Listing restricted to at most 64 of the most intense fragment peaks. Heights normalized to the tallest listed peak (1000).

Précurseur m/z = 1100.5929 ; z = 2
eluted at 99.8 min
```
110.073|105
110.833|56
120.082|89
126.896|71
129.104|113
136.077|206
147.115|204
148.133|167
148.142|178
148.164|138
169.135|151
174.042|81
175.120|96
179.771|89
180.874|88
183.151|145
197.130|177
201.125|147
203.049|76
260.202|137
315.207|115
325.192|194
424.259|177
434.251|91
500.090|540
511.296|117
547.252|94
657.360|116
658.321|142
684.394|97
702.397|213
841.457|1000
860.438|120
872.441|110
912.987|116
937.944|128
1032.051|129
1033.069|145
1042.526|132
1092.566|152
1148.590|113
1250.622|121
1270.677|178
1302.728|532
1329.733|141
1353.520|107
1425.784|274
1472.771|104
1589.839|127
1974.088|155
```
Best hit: VPINSTYGVDTVIPSFSYLK [90%]
Mods: none | Chemical formula: C103H158N22O31 | Error: +11.3 ppm | Intensity explained: 37% | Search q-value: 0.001 | Neutral mass: 2199.171 Da | Order not shown by the fragments: V1-P2, I3-N4, T6-Y7, G8-I13, P14-S15, F16-Y18
Fragment matches:
| m/z | ion |
|---|---|
| 147.12 | y1 |
| 260.20 | y2 |
| 657.36 | y5 |
| 841.46 | y7 |
| 1425.78 | y13 |
| 197.13 | b2 |
| 424.26 | b4 |
| 511.30 | b5 |
| 129.10 | y1-18 |
| 1042.53 | y19-17^2 |
| 169.14 | a2 |
| 325.19 | internal PIN |
| 120.08 | immonium F |
| 136.08 | immonium Y |

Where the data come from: Proteolysis was carried out with trypsin. Peptides were fragmented with HCD and the spectra were recorded on Orbitrap Fusion.